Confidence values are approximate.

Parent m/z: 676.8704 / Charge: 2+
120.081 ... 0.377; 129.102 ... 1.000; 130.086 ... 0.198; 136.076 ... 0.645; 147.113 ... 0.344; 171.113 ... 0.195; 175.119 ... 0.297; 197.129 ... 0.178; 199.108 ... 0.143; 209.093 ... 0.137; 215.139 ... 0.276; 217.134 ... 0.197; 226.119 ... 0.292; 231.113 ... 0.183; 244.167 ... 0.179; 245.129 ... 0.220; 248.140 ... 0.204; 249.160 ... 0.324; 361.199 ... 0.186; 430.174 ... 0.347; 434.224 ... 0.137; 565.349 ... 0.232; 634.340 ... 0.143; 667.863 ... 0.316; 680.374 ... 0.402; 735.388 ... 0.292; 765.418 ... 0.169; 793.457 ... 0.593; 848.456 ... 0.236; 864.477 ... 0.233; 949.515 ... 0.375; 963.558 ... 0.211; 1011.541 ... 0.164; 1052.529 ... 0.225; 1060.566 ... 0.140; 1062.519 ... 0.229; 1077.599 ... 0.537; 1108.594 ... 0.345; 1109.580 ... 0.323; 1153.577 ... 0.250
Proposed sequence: QFNGLIDVYRK (99%)
Molecular formula: C62H97N17O17
Calculated monoisotopic mass: 1351.7248 Da
Mass error: +1.0 ppm
Explained intensity: 48%
Bonds covered: 6 of 10
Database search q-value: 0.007
Measured neutral mass: 1351.726 Da
Assignments: 120.081 imm F, 129.102 y1-H2O, 130.086 y1-NH3, 136.076 imm Y, 147.113 y1, 248.140 a2, 430.174 b4-NH3, 565.349 y4, 667.863 prec-H2O 2+, 680.374 y5, 793.457 y6, 963.558 y8, 1060.566 y9-NH3, 1077.599 y9

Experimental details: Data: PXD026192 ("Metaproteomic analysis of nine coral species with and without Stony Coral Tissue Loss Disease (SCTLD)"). Recorded for this sample: organism: Pseudodiploria clivosa; material: coral nubbin (tissue with skeleton). Proteins were digested with trypsin. MS instrument: Orbitrap Fusion Lumos.